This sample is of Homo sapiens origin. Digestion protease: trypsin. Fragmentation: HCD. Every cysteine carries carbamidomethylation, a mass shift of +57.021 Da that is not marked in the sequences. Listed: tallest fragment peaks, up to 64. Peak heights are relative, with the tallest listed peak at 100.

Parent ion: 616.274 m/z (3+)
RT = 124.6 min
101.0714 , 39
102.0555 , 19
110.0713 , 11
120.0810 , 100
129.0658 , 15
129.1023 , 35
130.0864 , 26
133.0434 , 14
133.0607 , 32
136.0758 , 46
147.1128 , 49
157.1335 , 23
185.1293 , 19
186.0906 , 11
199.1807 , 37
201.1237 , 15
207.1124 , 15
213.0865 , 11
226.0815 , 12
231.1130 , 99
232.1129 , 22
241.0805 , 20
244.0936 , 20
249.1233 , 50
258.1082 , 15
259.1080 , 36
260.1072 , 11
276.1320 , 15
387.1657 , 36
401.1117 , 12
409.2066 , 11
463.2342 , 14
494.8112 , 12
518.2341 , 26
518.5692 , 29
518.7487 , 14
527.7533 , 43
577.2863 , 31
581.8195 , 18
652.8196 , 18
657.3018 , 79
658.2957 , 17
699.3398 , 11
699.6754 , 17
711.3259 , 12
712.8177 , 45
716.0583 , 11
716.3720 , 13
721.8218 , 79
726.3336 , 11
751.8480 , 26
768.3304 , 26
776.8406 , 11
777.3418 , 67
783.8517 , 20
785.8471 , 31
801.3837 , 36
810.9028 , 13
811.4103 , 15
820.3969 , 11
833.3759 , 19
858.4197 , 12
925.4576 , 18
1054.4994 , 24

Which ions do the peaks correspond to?
  120.0810 imm. F
  657.3018 y_10 2+
  721.8218 y_11 2+
  777.3418 y_12-NH3 2+
  249.1233 a_2
  147.1128 y_1
  712.8177 y_11-H2O 2+
  527.7533 y_8 2+
  101.0714 imm. Q
  259.1080 b_2-H2O
  387.1657 b_3-H2O
  129.1023 y_1-H2O
  577.2863 y_9 2+
  785.8471 y_12 2+
  130.0864 y_1-NH3
  1054.4994 y_8
  232.1129 CV-CO internal
  102.0555 a_1
  925.4576 y_7
  258.1082 QE internal
  276.1320 FQ internal
  463.2342 y_7 2+
  518.7487 y_8-H2O 2+
  133.0434 imm. C(cam)
  776.8406 y_12-H2O 2+
  260.1072 CV internal

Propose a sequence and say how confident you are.
EFQECVECFERSVK [secure, 99%]

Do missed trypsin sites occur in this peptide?
The sequence shows 1: after R11.

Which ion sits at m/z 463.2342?
The peak at m/z 463.2342 comes from y_7 2+, that is, the last 7 residues (CFERSVK), charge 2+.

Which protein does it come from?
Tetratricopeptide repeat protein 27 (TTC27, Q6P3X3), residues 542 to 555.

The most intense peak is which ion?
m/z 120.0810 is due to imm. F, that is, the immonium ion of phenylalanine.